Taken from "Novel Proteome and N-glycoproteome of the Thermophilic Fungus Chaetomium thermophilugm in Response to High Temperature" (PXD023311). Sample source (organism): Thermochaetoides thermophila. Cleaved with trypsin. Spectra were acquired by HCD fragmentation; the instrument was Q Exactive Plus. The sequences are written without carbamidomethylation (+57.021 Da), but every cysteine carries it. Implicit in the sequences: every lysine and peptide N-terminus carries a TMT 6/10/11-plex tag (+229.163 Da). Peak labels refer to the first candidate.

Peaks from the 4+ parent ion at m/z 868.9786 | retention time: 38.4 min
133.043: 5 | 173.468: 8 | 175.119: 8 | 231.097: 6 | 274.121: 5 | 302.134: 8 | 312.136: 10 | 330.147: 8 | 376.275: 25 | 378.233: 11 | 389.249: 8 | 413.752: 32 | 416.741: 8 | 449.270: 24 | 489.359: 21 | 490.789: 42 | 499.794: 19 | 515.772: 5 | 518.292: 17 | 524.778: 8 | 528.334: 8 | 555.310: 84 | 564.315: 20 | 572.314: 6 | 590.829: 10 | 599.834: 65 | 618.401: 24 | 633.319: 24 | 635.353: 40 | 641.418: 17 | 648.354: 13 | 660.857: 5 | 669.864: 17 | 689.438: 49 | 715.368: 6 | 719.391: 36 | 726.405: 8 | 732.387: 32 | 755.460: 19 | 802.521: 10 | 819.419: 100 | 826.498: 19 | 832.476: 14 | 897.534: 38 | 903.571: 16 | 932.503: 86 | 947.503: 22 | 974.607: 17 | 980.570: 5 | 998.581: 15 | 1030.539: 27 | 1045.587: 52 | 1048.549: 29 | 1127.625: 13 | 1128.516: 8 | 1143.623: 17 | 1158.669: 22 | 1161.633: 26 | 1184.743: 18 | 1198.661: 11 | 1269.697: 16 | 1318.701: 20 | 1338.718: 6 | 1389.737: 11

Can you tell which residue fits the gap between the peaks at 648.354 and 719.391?
Measured gap 71.037 versus residue mass 71.037: a match to alanine (A).

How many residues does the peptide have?
It contains 29 residues.

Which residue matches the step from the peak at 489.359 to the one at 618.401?
That is a gap of 129.042, so it matches glutamate (E) (residue mass 129.043).

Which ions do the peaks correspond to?
689.438 y4, 719.391 b5, 1048.549 b8, 1030.539 b8-H2O, 1161.633 b9, 376.275 y1, 618.401 y3, 947.503 b7, 489.359 y2, 1184.743 y9, 1143.623 b9-H2O, 974.607 y7, 903.571 y6, 832.476 b6, 648.354 b4, 1389.737 b11, 312.136 internal-PMT-H2O, 802.521 y5, 330.147 internal-PMT

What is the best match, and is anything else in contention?
AFAEALDTIPMTLAENSGLNPIATLAEIK (99%)

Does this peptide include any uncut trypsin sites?
Missed sites: 0.

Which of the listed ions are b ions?
b4, b5, b6, b7, b8, b9 and b11.